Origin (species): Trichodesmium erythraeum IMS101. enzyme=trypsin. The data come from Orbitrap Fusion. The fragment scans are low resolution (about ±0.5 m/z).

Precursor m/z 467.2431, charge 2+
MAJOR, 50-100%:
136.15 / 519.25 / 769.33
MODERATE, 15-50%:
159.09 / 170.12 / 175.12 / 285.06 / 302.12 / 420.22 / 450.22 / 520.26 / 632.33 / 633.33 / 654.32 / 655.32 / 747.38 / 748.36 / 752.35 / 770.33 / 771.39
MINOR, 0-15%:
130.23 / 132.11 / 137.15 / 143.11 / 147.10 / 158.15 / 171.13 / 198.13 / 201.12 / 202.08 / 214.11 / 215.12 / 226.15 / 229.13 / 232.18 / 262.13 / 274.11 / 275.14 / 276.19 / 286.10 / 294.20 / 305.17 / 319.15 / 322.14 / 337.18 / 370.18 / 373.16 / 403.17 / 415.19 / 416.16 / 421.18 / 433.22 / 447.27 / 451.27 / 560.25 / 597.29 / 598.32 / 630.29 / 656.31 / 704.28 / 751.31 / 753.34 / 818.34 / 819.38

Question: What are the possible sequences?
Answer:
1. WDLVTSGR: high, 99%

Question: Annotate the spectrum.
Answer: y1-NH3 158.15, y1 175.12, y2-H2O 214.11, y2-NH3 215.12, y2 232.18, a2 274.11, b2-NH3 285.06, b2 302.12, y3 319.15, y4-NH3 403.17, b3 415.19, y4 420.22, y4 M+1 421.18, y5 519.25, y5 M+1 520.26, b5-H2O 597.29, b5-H2O M+1 598.32, y6 632.33, y6 M+1 633.33, y7 747.38, y7 M+1 748.36

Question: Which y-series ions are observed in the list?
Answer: y1, y2, y3, y4, y5, y6 and y7.

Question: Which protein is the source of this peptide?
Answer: Extracellular solute-binding protein, family 3 (Tery_4514, Q10W75), residues 94 to 101.

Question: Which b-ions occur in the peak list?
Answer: b2 and b3.

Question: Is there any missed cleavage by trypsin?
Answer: None present.